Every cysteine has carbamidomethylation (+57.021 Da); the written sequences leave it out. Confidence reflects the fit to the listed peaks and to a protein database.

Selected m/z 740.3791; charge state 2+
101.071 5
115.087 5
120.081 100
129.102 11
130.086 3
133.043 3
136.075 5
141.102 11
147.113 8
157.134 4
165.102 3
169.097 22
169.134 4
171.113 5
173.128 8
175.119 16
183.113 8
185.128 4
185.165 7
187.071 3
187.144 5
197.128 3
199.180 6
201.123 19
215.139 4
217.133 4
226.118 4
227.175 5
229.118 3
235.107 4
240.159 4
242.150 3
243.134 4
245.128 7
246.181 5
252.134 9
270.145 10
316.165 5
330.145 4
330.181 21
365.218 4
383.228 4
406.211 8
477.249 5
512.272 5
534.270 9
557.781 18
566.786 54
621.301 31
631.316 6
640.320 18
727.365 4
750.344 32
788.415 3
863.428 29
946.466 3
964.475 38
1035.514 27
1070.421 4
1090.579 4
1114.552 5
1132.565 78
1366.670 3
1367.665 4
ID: LSFPATLESGACVK (0.99)
Mods: only the fixed ones; Formula: C65H106N16O21S; Share of listed intensity explained: 86%; Stretches of unproven order: none
Assignments:
101.071 5 ?
115.087 5 ?
120.081 100 imm. F
129.102 11 y1-H2O
130.086 3 y1-NH3
133.043 3 imm. C(cam)
136.075 5 ?
141.102 11 int(PA-CO)
147.113 8 y1
157.134 4 ?
165.102 3 ?
169.097 22 int(PA)
169.134 4 ?
171.113 5 ?
173.128 8 a2
175.119 16 ?
183.113 8 b2-H2O
185.128 4 ?
185.165 7 ?
187.071 3 ?
187.144 5 int(TL-CO)
197.128 3 int(TL-H2O)
199.180 6 ?
201.123 19 b2
215.139 4 int(TL)
217.133 4 int(FP-CO)
226.118 4 ?
227.175 5 ?
229.118 3 ?
235.107 4 int(SF)
240.159 4 ?
242.150 3 ?
243.134 4 int(LE)
245.128 7 int(FP)
246.181 5 y2
252.134 9 int(PAT-H2O)
270.145 10 int(PAT)
316.165 5 int(FPA)
330.145 4 ?
330.181 21 b3-H2O
365.218 4 ?
383.228 4 int(PATL)
406.211 8 y3
477.249 5 y4
512.272 5 int(PATLE)
534.270 9 y5
557.781 18 y11-H2O^2
566.786 54 y11^2
621.301 31 y6
631.316 6 y12-H2O^2
640.320 18 y12^2
727.365 4 ?
750.344 32 y7
788.415 3 ?
863.428 29 y8
946.466 3 y9-H2O
964.475 38 y9
1035.514 27 y10
1070.421 4 ?
1090.579 4 ?
1114.552 5 y11-H2O
1132.565 78 y11
1366.670 3 y13
1367.665 4 y13 13C

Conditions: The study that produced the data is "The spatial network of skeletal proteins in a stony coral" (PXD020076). Sample: Stylophora pistillata. Conditions of this sample: material: skeleton (cleaned skeletal powder); treatment: BS3 cross-linking; extract: EDTA-insoluble skeletal organic matrix. Enzymatic digestion was performed using trypsin. The instrument was Q Exactive HF.